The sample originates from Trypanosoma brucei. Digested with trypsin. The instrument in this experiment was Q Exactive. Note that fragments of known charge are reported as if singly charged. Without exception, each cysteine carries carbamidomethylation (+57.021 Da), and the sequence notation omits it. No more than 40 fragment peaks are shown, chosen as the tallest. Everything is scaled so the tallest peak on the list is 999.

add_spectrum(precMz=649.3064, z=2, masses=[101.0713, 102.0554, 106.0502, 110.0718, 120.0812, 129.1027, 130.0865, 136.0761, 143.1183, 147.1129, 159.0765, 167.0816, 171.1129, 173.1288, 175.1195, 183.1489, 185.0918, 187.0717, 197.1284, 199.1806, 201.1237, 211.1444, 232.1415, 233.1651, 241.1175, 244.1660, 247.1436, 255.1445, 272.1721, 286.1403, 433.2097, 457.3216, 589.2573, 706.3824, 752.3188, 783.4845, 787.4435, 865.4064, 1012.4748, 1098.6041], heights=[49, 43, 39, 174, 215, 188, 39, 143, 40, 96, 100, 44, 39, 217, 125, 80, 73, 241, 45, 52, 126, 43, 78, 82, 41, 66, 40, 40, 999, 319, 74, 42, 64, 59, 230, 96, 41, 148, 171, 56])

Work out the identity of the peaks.
175.1195	y(1)
272.1721	y(2)
589.2573	y(5)
752.3188	y(6)
865.4064	y(7)
1012.4748	y(8)
187.0717	b(2)
286.1403	b(3)
433.2097	b(4)
255.1445	y(2)-17
159.0765	a(2)
143.1183	int(AV-28)
171.1129	int(AV)
247.1436	int(VF)
120.0812	immonium F
136.0761	immonium Y

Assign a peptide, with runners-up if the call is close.
DAVFIYSDDPR (99%)

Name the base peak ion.
The peak at m/z 272.1721 belongs to y(2), i.e. the last 2 residues (PR), charge 1+.

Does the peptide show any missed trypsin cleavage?
None present.

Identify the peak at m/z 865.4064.
mz=865.4064; ion=y(7); description=the last 7 residues (IYSDDPR), charge 1+

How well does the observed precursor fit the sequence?
Calculated m/z 649.3066 implies an error of -0.3 ppm.